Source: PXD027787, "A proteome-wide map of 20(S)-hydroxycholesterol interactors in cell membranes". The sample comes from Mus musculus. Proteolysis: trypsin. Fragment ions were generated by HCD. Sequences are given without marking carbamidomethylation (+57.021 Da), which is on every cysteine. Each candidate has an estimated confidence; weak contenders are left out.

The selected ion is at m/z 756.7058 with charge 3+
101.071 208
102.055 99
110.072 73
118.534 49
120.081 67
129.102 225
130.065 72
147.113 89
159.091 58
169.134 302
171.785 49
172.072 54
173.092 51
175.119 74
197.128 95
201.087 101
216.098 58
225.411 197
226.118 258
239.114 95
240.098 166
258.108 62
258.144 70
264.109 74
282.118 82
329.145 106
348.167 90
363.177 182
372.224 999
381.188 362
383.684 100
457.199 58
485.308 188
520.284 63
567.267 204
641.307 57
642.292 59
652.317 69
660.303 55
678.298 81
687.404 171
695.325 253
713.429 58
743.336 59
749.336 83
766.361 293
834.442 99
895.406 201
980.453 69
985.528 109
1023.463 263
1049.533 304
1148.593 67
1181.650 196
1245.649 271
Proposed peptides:
  [Carbamyl]-HTVWQAEQPVSQM[Oxidation]TTLPQK (90%)
Modifications: carbamylation on the N-terminus and oxidation on M13
Formula: C98H154N28O32S
Mass error: -2.2 ppm
Share of listed intensity explained: 85%
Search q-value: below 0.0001
Protein: Prostacyclin synthase (Ptgis, O35074)
Protein's organism: Mus musculus
Precursor neutral mass: 2267.096 Da
Order taken from the database: H1-T2, S11-Q12, P17-Q18
Annotation: 101.071 immonium Q, 102.055 immonium E, 110.072 immonium H, 129.102 y1-H2O, 147.113 y1, 159.091 immonium W, 169.134 internal PV-CO, 173.092 internal AE-CO, 197.128 internal PV, 201.087 internal AE, 216.098 internal SQ, 226.118 internal QP, 240.098 internal EQ-H2O, 258.108 internal EQ, 258.144 y2-NH3, 264.109 b2-H2O, 282.118 b2, 329.145 internal QAE, 348.167 b5^2+, 363.177 b3-H2O, 372.224 y3, 381.188 b3, 383.684 b6^2+, 485.308 y4, 567.267 b4, 660.303 internal PVSQM[Oxidation]T, 678.298 b5-NH3, 687.404 y6, 695.325 b5, 749.336 b6-NH3, 766.361 b6, 834.442 y7, 895.406 b7, 985.528 y9-CH4SO, 1023.463 b8, 1049.533 y9, 1148.593 y10, 1181.650 y11-CH4SO, 1245.649 y11